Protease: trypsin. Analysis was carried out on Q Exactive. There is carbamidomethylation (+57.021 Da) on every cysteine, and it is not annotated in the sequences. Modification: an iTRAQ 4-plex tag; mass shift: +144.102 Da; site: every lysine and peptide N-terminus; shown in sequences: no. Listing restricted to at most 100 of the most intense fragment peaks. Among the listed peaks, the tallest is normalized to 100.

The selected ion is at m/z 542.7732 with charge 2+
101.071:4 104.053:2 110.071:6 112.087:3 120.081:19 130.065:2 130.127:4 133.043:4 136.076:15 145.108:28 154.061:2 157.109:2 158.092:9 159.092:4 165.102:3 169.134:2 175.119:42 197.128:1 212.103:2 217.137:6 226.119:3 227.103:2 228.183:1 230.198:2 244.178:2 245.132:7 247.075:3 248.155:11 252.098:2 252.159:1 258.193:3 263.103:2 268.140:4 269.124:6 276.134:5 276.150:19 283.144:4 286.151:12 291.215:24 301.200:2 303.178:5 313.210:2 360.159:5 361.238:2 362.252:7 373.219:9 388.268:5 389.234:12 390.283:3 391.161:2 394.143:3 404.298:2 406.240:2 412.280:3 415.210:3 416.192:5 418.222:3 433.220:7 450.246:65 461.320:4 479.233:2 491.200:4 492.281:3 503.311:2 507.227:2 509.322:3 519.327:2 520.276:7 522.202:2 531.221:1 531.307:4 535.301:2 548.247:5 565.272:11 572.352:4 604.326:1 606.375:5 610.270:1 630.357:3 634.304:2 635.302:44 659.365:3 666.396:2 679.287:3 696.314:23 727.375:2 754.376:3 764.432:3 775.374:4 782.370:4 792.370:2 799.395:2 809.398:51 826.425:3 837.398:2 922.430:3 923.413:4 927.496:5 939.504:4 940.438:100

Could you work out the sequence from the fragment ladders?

The precursor ion (m/z 542.7732, charge 2+) has a neutral mass of 1083.532 Da.

y ladder, read from the C-terminal end, beginning with water plus a proton (19.018):
y1 175.119: +156.101 = R
y2 303.178: +128.059 = Q
y3 450.246: +147.068 = F
y4 565.272: +115.026 = D
y5 696.314: +131.042 = M
y6 809.398: +113.084 = L/I
What is left from the last y ion to MH+: 275.14 = M with the terminal +144.10

b-ion series, N-terminus onward, starting at 1.007 (a proton):
b1 276.150: +275.143 = M with the terminal +144.10
b2 389.234: +113.084 = L/I
b3 520.276: +131.042 = M
b4 635.302: +115.026 = D
b5 782.370: +147.068 = F
Step from the final b ion to the whole peptide (MH+ - H2O): 284.16 = possibly Q + R

The match is MLMDFQR (calculated mass 1083.533 Da). The steps do not tell L from I, so the letters chosen there are not shown by the ladders.

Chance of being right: 99%
Peak annotations: 101.071 [Q immonium]; 104.053 [M immonium]; 112.087 [R-NH3 immonium]; 120.081 [F immonium]; 145.108 [cleaved tag]; 157.109 [y1-H2O]; 158.092 [y1-NH3]; 175.119 [y1]; 217.137 [LM-CO internal]; 245.132 [LM internal]; 247.075 [MD internal]; 248.155 [a1]; 263.103 [DF internal]; 276.134 [FQ internal]; 276.150 [b1]; 283.144 [y4^2+]; 286.151 [y2-NH3]; 303.178 [y2]; 360.159 [LMD internal]; 361.238 [a2]; 389.234 [b2]; 391.161 [DFQ internal]; 394.143 [MDF internal]; 433.220 [y3-NH3]; 450.246 [y3]; 492.281 [a3]; 507.227 [LMDF internal]; 520.276 [b3]; 522.202 [MDFQ internal]; 548.247 [y4-NH3]; 565.272 [y4]; 635.302 [b4]; 679.287 [y5-NH3]; 696.314 [y5]; 754.376 [a5]; 782.370 [b5]; 792.370 [y6-NH3]; 809.398 [y6]